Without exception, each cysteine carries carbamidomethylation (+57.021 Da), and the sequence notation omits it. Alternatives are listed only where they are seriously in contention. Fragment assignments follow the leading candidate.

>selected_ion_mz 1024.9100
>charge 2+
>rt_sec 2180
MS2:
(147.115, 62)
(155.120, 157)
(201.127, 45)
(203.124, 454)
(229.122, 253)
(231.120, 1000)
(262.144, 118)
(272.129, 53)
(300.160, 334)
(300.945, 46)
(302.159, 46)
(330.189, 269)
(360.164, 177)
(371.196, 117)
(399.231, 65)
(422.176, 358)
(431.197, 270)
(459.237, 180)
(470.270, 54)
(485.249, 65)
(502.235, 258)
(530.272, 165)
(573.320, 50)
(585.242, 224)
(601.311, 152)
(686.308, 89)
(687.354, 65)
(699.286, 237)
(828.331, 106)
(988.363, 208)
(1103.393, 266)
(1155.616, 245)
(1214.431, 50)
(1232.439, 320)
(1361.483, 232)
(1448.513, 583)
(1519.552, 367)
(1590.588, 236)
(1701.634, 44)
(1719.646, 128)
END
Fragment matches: 147.115 = y1 +K; 262.144 = y2 +D; 422.176 = y3 +C; 585.242 = y4 +Y; 699.286 = y5 +N; 828.331 = y6 +E; 988.363 = y7 +C; 1103.393 = y8 +D; 1232.439 = y9 +E; 1361.483 = y10 +E; 1448.513 = y11 +S; 1519.552 = y12 +A; 1590.588 = y13 +A; 1719.646 = y14 +E; 231.120 = b2 +VM; 330.189 = b3 +V; 459.237 = b4 +E; 530.272 = b5 +A; 601.311 = b6 +A; 1214.431 = y9-18; 1701.634 = y14-18; 203.124 = a2; 201.127 = int(VE-28); 229.122 = int(VE); 272.129 = int(EAA); 300.160 = int(VEA); 360.164 = int(MVE); 371.196 = int(VEAA)
Suggested sequence: VMVEAASEEDCENYCDK
Assignment confidence: 0.99
Modified residues: only the fixed ones | Mass error: +12.0 ppm | Intensity explained: 83% | Bond coverage: 15 of 16 | Protein match: Phosphoglucosamine mutase (glmM, A0A1D2JTH2) | Residues the ladder does not order: V1-M2

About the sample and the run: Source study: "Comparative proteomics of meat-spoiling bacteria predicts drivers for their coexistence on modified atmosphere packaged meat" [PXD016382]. The sample: material: bacterial cells; medium: meat simulation medium; time: exponential growth phase. Digestion enzyme: trypsin. Run on Q Exactive HF-X, fragmented with HCD.